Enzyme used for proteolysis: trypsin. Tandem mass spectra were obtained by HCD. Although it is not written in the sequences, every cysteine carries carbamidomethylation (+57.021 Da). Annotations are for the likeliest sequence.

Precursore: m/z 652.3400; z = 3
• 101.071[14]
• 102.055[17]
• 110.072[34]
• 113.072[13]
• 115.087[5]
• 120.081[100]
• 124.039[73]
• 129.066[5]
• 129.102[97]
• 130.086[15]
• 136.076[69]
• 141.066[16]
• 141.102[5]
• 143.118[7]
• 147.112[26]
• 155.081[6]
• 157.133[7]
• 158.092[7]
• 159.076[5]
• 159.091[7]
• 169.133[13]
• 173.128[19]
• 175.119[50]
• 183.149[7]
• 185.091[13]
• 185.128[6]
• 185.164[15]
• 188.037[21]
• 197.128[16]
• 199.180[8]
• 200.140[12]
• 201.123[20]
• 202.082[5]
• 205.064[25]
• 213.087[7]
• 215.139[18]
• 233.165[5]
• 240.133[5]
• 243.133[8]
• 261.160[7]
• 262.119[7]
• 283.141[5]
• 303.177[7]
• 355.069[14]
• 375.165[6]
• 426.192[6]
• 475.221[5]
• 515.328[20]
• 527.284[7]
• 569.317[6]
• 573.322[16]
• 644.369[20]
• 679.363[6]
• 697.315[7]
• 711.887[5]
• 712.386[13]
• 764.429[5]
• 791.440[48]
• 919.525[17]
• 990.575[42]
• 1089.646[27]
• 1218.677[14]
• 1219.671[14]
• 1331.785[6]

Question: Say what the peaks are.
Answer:
175.12,y1 +R
515.33,y5
644.37,y6 +E
791.44,y7 +F
919.53,y8 +K
990.58,y9 +A
1089.65,y10 +V
1218.68,y11 +E
1331.79,y12 +L
205.06,b2 +GM[Oxidation]
158.09,y1-NH3
141.07,b2-CH4SO
102.06,imm(E)
120.08,imm(F)
1219.67,y11 isotope

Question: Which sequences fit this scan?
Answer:
1. GM[Oxidation]FNSALEVAKFEGAVIR - 99%